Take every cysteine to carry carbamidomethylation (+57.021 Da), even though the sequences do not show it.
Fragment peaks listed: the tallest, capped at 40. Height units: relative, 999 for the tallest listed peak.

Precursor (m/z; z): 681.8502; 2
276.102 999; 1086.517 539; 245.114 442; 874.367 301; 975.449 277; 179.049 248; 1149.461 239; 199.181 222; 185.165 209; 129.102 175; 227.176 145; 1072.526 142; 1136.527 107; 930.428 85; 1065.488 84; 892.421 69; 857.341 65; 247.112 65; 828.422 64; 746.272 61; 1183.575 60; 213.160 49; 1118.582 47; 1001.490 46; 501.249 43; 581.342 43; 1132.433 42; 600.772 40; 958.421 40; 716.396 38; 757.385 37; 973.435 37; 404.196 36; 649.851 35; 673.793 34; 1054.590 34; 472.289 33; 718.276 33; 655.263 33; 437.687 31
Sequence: ILASM[+15.9949]DKTNKPE
Reliability: medium, 80%
Alternative assignments: none found
Measured neutral mass: 1361.686 Da
What each peak is: 245.114 [y2], 716.396 [y6], 1065.488 [y9], 1136.527 [y10], 227.176 [b2], 1118.582 [b10], 1001.490 [y9-CH4SO], 1072.526 [y10-CH4SO], 757.385 [b7-H2O], 1054.590 [b10-CH4SO], 199.181 [a2], 649.851 [parent-CH4SO++], 472.289 [internal KTNK]

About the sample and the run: Species: Caenorhabditis elegans. Sample conditions: strain: syp-4::ha(ie29); gfp::cosa-1(meIs8); genotype: HA-tagged SYP-4, GFP-tagged COSA-1; material: meiotic nuclei from germline; time: young adult (48 hours after L1); medium: peptone-enriched nematode growth medium with E. coli OP50; treatment: bait: anti-HA antibody (SYP-4::HA); extract: anti-HA immunoprecipitation, in-gel digestion. The proteins underwent chymotrypsin digestion.